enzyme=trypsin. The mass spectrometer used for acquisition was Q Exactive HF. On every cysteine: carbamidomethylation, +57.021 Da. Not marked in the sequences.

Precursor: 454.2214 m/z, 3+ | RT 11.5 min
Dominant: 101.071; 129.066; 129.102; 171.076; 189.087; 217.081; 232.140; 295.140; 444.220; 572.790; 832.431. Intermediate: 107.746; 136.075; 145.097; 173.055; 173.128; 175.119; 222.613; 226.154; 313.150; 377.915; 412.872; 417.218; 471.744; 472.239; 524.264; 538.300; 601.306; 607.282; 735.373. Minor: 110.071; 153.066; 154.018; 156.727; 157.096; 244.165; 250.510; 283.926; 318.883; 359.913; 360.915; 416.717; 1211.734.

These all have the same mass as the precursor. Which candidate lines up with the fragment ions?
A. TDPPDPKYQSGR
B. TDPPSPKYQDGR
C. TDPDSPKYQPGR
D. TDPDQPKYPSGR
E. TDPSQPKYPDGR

Chosen: E (TDPSQPKYPDGR). Matched b and y fragment ions: 5 for A, 5 for B, 5 for C, 5 for D and 11 for E.

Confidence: confident
Fragment ions: 101.071 = imm(Q) | 136.075 = imm(Y) | 173.055 = DG internal | 175.119 = y1 | 189.087 = a2 | 217.081 = b2 | 222.613 = y4^2+ | 226.154 = PK internal | 232.140 = y2 | 295.140 = y5-18^2+ | 313.150 = PSQ internal | 416.717 = y7^2+ | 444.220 = y4 | 471.744 = y8-18^2+ | 472.239 = y8-17^2+ | 524.264 = y9^2+ | 538.300 = PSQPK internal | 572.790 = y10^2+ | 607.282 = y5 | 735.373 = y6 | 832.431 = y7